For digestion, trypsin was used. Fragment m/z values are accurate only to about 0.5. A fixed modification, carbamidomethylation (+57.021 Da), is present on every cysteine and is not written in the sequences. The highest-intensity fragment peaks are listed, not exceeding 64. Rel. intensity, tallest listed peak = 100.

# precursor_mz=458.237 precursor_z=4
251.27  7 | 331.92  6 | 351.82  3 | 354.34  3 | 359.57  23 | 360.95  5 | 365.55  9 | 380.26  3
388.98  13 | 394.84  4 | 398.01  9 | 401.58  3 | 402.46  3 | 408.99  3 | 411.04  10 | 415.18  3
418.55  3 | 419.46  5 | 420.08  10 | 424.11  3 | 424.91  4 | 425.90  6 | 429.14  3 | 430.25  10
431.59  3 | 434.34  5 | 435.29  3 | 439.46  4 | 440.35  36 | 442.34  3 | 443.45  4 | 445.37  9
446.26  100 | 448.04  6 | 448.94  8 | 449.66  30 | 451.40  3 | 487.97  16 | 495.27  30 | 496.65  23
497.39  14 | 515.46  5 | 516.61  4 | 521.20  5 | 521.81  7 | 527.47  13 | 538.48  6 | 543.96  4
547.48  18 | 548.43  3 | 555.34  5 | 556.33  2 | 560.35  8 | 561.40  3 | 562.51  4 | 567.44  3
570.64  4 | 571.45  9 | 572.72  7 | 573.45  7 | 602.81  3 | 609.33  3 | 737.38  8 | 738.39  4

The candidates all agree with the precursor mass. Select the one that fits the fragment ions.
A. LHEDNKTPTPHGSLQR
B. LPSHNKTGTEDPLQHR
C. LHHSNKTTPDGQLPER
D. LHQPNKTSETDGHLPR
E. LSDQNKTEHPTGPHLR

A, sequence LHEDNKTPTPHGSLQR. Matches (b and y ions) = 19 for A, 6 for B, 6 for C, 6 for D and 7 for E.

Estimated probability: 99%
Ions assigned:
446.26 → y12+++
495.27 → b4
496.65 → y9++
547.48 → y10++
487.97 → y9-H2O++
527.47 → y14+++
420.08 → b7++
398.01 → y7++
365.55 → y10+++
737.38 → b6
560.35 → y5
251.27 → b2
738.39 → b6 iso1
561.40 → y5 iso1
380.26 → b3
609.33 → b5